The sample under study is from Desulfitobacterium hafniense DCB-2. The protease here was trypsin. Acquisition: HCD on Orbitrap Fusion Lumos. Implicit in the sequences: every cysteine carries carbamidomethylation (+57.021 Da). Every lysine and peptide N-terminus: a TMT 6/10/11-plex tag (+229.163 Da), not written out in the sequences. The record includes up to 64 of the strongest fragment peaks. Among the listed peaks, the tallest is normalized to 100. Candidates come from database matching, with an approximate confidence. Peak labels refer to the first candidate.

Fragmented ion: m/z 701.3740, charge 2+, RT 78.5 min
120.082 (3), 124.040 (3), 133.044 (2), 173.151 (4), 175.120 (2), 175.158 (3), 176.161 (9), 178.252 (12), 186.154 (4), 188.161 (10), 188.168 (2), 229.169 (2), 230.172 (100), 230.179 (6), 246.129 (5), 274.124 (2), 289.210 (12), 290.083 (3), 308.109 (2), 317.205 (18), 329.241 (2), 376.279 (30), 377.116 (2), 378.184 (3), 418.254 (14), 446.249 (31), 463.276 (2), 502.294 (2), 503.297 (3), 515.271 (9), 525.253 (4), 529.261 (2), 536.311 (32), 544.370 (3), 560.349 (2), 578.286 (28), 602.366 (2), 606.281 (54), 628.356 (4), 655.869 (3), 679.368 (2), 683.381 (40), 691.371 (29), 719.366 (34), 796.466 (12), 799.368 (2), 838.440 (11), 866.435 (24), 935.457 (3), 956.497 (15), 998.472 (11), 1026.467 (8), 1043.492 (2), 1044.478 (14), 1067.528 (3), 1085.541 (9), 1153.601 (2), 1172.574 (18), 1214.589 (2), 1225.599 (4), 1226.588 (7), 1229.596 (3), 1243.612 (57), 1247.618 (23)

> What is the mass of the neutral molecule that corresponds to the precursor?
Using (m/z − 1.00728) × 2, the mass is 1400.733 Da.

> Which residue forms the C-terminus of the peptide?
Residue: lysine (K).

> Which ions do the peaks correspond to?
376.279 -> y(1) +K, 536.311 -> y(2) +C, 683.381 -> y(3) +F, 796.466 -> y(4) +I, 956.497 -> y(5) +C, 1085.541 -> y(6) +E, 317.205 -> b(1) +S, 446.249 -> b(2) +E, 606.281 -> b(3) +C, 719.366 -> b(4) +I, 866.435 -> b(5) +F, 1026.467 -> b(6) +C, 1067.528 -> y(6)-H2O, 289.210 -> a(1), 418.254 -> a(2), 578.286 -> a(3), 691.371 -> a(4), 838.440 -> a(5), 998.472 -> a(6), 246.129 -> CI-CO internal, 274.124 -> CI internal, 290.083 -> EC internal, 308.109 -> FC internal, 120.082 -> imm. F, 133.044 -> imm. C(cam), 230.172 -> tag ion

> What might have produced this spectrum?
SECIFCK (confident, 99%)

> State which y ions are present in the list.
y1, y2, y3, y4, y5 and y6.